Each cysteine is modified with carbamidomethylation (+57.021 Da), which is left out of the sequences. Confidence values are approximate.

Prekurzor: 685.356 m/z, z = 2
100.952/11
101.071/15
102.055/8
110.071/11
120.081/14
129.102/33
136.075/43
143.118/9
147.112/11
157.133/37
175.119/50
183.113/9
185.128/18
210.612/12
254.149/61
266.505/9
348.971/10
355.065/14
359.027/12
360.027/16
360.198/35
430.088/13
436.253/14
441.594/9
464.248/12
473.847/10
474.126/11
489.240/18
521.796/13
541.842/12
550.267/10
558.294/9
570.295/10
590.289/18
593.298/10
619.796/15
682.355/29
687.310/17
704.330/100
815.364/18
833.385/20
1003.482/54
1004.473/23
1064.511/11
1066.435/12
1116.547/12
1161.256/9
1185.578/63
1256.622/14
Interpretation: LAS[-18.0106]IGLENTEANR (90%)
Modifications: dehydration on S3
Chemical formula: C57H96N18O21
Intensity explained: 54%
Cleavages seen: 9 of 12
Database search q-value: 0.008
Taxon: Marchantia polymorpha
Measured neutral mass: 1368.697 Da
Peaks accounted for:
  102.06 immonium E
  157.13 a2
  175.12 y1
  183.11 int(S[-18.0106]I)
  185.13 b2
  254.15 b3
  360.20 y3
  489.24 y4
  550.27 y10-NH3²⁺
  590.29 y5
  593.30 y11²⁺
  687.31 y6-NH3
  704.33 y6
  815.36 y7-H2O
  1003.48 y9
  1185.58 y11
  1256.62 y12

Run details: Sample from Marchantia polymorpha. Sample conditions: run type: fraction series; material: thallus with rhizoids; pooled conditions: Tak-1, Tak-2, Mpfer-1, Mpmri-1; extract: strong cation exchange fractionation; fraction: SCX fraction 7. Cleavage enzyme: trypsin. Instrument: Q Exactive Plus, HCD.